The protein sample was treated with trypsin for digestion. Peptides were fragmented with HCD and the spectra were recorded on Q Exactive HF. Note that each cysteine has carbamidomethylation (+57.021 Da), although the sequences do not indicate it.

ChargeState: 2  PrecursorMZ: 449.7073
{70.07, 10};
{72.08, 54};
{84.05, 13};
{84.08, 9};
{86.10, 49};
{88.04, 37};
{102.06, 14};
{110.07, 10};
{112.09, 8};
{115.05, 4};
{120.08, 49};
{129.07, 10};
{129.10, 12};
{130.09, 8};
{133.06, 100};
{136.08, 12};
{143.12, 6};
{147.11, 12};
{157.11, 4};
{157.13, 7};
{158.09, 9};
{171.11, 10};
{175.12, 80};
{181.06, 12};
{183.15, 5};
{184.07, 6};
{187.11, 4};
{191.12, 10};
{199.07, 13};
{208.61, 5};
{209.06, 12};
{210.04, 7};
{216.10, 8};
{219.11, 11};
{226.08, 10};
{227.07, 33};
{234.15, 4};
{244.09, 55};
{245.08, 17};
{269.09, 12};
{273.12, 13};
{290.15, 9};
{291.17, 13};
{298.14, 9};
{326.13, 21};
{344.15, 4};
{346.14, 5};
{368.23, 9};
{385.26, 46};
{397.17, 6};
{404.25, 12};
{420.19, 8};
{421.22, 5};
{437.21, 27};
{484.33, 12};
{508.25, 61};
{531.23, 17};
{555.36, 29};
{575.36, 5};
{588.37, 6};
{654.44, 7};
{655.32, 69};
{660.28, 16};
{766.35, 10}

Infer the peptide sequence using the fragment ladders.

The precursor at m/z 449.7073, charge 2+, has a neutral mass of 897.400 Da.

y series from the C-terminal end, starting value H2O + H+ (19.018):
y1 175.12: +156.10 = R
y2 290.15: +115.03 = D
y3 437.21: +147.06 = F
y4 508.25: +71.04 = A
y5 655.32: +147.07 = F
From the final y ion to the whole peptide (MH+): 243.09 = perhaps D + Q, or E + N, or G + W (order unknown)

The steps fix [gap 243.09]FAFDR, where a mass stands for residues that they leave open.

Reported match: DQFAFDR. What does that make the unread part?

DQ weighs 243.086, for the gap of 243.09.
Peptide mass: 897.398 Da (calculated).

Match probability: 0.98
Fragment ions: 84.05 -> imm(Q-NH3); 88.04 -> a1; 112.09 -> imm(R-NH3); 120.08 -> imm(F); 157.11 -> y1-H2O; 158.09 -> y1-NH3; 175.12 -> y1; 191.12 -> FA-CO internal; 216.10 -> a2; 219.11 -> FA internal; 226.08 -> b2-H2O; 227.07 -> b2-NH3; 244.09 -> b2; 273.12 -> y2-NH3; 290.15 -> y2; 420.19 -> y3-NH3; 437.21 -> y3; 508.25 -> y4; 655.32 -> y5; 766.35 -> y6-NH3